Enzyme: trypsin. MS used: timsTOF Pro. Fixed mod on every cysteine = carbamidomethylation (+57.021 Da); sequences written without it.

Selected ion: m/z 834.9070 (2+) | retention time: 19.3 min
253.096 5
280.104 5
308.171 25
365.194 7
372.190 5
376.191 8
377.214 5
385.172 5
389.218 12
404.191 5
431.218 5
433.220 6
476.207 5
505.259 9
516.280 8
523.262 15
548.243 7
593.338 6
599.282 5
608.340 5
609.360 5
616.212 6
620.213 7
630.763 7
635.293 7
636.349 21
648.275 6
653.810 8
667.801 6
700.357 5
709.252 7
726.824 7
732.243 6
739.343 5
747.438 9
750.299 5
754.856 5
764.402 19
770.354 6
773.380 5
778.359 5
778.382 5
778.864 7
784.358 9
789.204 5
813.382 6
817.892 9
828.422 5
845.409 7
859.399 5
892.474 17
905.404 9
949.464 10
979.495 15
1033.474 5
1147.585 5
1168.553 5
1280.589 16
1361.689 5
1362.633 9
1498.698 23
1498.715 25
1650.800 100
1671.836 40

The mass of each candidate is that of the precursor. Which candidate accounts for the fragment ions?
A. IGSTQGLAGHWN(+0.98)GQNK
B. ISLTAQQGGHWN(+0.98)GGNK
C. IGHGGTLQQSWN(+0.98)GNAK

C = IGHGGTLQQSWN(+0.98)GNAK. Compare the matched b and y ions: 4 for A, 1 for B and 13 for C.

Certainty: 0.98
What each peak is: y4 = 389.218; y8 = 905.404; y9 = 1033.474; y14 = 1498.698; y15²⁺ = 778.359; b3 = 308.171; b4 = 365.194; b6 = 523.262; b7 = 636.349; b8 = 764.402; b9 = 892.474; b10 = 979.495; b12 = 1280.589; y4-NH3 = 372.190; b6-H2O = 505.259; b11-H2O = 1147.585; y15²⁺+i = 778.864